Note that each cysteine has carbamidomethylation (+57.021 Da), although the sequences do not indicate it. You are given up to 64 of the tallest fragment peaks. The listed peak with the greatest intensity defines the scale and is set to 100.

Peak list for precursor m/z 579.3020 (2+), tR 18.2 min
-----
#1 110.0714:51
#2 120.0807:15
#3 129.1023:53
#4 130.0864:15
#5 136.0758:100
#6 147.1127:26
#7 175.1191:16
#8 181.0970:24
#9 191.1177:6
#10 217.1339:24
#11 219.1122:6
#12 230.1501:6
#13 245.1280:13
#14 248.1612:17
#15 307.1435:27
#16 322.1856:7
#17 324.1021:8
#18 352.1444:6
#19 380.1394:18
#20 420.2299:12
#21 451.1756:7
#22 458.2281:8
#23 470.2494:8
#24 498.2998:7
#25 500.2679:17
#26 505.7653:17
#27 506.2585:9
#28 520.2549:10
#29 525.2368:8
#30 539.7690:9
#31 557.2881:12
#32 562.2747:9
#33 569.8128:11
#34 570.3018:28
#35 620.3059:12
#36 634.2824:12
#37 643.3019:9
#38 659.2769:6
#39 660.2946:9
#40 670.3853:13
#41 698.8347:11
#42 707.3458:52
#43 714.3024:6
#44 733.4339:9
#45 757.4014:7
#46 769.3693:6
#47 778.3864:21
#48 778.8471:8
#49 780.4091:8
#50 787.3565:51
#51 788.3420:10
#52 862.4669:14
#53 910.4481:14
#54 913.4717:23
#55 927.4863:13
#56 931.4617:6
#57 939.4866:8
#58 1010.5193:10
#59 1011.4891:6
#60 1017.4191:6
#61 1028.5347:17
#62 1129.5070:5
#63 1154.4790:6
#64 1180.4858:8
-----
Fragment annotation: -
Assignment: unassigned

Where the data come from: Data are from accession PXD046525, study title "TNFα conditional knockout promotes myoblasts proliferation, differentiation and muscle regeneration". The biological material was derived from Mus musculus. The sample was digested using trypsin. Fragmentation: HCD; instrument: Orbitrap Exploris 480.